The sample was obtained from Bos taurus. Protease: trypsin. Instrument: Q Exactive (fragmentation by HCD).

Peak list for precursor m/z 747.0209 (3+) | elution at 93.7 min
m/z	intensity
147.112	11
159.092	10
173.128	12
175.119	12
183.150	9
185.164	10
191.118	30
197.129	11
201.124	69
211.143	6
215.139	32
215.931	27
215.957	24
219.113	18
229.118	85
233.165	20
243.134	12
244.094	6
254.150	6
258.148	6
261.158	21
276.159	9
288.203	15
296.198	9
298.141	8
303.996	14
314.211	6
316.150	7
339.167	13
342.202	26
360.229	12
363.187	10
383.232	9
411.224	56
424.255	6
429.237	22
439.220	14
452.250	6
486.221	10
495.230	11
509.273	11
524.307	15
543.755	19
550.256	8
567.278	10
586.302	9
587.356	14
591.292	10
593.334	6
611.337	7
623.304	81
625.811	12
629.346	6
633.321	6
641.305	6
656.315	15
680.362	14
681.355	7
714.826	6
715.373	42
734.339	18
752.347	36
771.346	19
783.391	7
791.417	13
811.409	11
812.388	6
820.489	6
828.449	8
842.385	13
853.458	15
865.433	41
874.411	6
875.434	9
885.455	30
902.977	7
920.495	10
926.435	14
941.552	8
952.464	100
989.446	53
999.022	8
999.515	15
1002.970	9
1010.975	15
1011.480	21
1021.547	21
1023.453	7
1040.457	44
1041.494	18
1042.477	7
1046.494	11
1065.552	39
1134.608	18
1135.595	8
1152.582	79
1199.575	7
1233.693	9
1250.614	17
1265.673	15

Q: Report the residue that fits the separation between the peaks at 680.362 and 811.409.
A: The gap amounts to 131.047; the matching residue is methionine (M) at residue mass 131.040.

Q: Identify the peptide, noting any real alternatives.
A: FADTRPWDPLNDMIQYEK 0.99

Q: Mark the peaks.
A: y1 +K (147.11), y2 +E (276.16), y3 +Y (439.22), y4 +Q (567.28), y5 +I (680.36), y6 +M (811.41), y7 +D (926.44), y8 +N (1040.46), y10 +PL (1250.61), y10^2+ (625.81), y16^2+ (1010.98), y17^2+ +A (1046.49), b2 +FA (219.11), b5 +DTR (591.29), b7 +PW (874.41), b8 +D (989.45), b8^2+ (495.23), b9^2+ +P (543.76), b10 +L (1199.58), b12^2+ +ND (714.83), y2-H2O (258.15), y4-NH3 (550.26), y8-NH3 (1023.45), b8-H2O^2+ (486.22), b13-H2O^2+ (771.35), a2 (191.12), imm W (159.09), y16^2+ 13C (1011.48)
Likely interfering peptide: DLLSLSLEPYSEK (2+, m/z 747.39): b2 (229.12), b3 (342.20), y3 (363.19), b4 (429.24), y5 (623.30), y6 (752.35), y7 (865.43), y8 (952.46), y9 (1065.55), y10 (1152.58)